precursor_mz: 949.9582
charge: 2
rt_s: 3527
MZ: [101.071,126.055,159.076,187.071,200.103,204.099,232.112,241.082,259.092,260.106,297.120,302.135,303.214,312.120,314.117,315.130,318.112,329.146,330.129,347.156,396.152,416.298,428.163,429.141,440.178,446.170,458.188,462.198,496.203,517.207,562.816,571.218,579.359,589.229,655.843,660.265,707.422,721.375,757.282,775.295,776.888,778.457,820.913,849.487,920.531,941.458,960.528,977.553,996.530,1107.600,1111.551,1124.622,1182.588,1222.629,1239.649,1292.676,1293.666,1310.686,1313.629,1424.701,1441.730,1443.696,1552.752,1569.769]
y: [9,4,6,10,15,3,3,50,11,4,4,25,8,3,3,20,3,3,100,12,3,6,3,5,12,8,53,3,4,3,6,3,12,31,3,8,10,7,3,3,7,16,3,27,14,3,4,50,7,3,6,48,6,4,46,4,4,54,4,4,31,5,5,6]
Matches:
1) [+42.0106]-TDAQMADFGAAAQYLRK	0.99
Calculated mass: 1897.8992 Da | Error: +1.4 ppm | Matched intensity: 89% | Cleavages seen: 14 of 16 | From protein: Myosin-6 (Myh6, Q02566) | Location: 2-18 | Taxon: Mus musculus | Residues whose order the peaks leave open: T1-D2, R16-K17
Annotated peaks: 330.129 (b3), 1310.686 (y12), 458.188 (b4), 977.553 (y9), 241.082 (b2-18), 1124.622 (y10), 1239.649 (y11), 1441.730 (y13), 589.229 (b5), 849.487 (y7), 302.135 (a3), 315.130 (int. DAQ), 778.457 (y6), 200.103 (int. AQ), 920.531 (y8), 440.178 (b4-18), 579.359 (y4), 259.092 (b2), 707.422 (y5), 187.071 (int. DA), 101.071 (Imm-Q), 446.170 (int. DAQM), 660.265 (b6), 303.214 (y2), 776.888 (y14-17^2), 416.298 (y3), 562.816 (y10^2), 159.076 (int. DA-28), 1552.752 (y14-17), 1424.701 (y13-17), 260.106 (int. QM), 1293.666 (y12-17), 1292.676 (y12-18), 1222.629 (y11-17), 960.528 (y9-17), 571.218 (b5-18), 775.295 (b7), 820.913 (y15^2), 655.843 (y12^2), 312.120 (b3-18), 1107.600 (y10-17), 318.112 (int. MAD), 757.282 (b7-18), 232.112 (int. QM-28)

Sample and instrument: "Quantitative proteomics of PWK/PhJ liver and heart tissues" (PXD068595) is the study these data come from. The sample is from Mus musculus. Recorded for this sample: strain: PWK/PhJ; material: heart. The digesting enzyme was trypsin. Setup: Orbitrap Exploris 480, HCD.